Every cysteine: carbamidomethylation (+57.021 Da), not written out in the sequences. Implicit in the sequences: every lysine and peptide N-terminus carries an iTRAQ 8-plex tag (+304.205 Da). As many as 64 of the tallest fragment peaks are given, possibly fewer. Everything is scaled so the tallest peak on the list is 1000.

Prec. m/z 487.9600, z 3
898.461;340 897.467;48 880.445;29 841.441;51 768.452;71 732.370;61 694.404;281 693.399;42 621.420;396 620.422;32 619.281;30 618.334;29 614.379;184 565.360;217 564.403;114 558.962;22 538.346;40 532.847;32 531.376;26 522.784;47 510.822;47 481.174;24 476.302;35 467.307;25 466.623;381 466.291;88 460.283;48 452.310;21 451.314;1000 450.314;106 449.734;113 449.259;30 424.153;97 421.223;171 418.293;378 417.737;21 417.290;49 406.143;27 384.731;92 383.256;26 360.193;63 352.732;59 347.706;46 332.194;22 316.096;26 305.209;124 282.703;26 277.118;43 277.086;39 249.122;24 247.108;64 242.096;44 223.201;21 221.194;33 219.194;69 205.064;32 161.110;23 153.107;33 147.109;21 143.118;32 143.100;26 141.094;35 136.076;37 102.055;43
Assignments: 451.314 y_1 +K | 564.403 y_2 +L | 282.703 y_2 2+ | 621.420 y_3 +G | 768.452 y_4 +M[+15.9949] | 384.731 y_4 2+ | 449.259 y_5 2+ +Q[+0.9840] | 522.784 y_6 2+ +F | 418.293 b_1 +I | 565.360 b_2 +F | 694.404 b_3 +Q[+0.9840] | 841.441 b_4 +M[+15.9949] | 898.461 b_5 +G | 352.732 y_4-CH4SO 2+ | 880.445 b_5-H2O | 466.623 p-CH4SO 3+ | 205.064 M[+15.9949]G internal | 249.122 FQ[+0.9840]-CO internal | 277.086 Q[+0.9840]M[+15.9949] internal | 277.118 FQ[+0.9840] internal | 424.153 FQ[+0.9840]M[+15.9949] internal | 481.174 FQ[+0.9840]M[+15.9949]G internal | 305.209 tag ion
Plausible peptides:
1. IFQ[+0.9840]M[+15.9949]GLK 0.99
Mods: deamidation on Q3 and oxidation on M4 | Elemental formula: C53[13C]14H112N14[15N]2O17S | Mass error: +4.0 ppm | Share of listed intensity explained: 66% | Protein match: Enoyl-[acyl-carrier-protein] reductase (NADH) (PTTT1_LOCUS28402, A0A8J9S8F9) | Location: 49-55 | Precursor neutral mass: 1460.858 Da | Order taken from the database: none

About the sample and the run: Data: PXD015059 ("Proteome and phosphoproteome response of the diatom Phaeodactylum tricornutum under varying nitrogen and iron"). Sample: Phaeodactylum tricornutum. Sample conditions: material: cells. Digestion: trypsin. Which instrument? LTQ Orbitrap Velos.